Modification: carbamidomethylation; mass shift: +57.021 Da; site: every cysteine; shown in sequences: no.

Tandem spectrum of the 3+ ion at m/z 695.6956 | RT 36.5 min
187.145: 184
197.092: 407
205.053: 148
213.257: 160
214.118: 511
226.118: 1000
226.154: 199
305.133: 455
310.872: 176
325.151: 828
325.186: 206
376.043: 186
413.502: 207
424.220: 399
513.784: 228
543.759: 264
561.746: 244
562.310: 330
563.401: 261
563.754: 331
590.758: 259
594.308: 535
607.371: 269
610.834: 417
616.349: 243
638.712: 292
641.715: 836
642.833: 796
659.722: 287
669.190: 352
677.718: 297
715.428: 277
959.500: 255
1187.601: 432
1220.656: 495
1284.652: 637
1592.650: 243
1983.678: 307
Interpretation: [Formyl]-APQVYTIPPPKEQM[Oxidation]AKDK - 0.35 or other - 0.65
Measured neutral mass: 2084.065 Da
Interpreted peaks:
m/z 197.09: b_2
m/z 325.15: b_3
m/z 325.19: PQV internal
m/z 424.22: b_4
m/z 562.31: y_10-CH4SO++
m/z 594.31: y_10++
m/z 610.83: b_11++
m/z 642.83: y_11++
m/z 1187.60: y_10
m/z 1220.66: b_11
m/z 1284.65: y_11

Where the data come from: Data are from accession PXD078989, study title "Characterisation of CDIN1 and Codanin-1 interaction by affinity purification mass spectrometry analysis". Sample organism: Homo sapiens. Recorded for this sample: strain: HUDEP-2. Peptides were generated by digestion with trypsin. MS instrument: Q Exactive | fragmentation: HCD.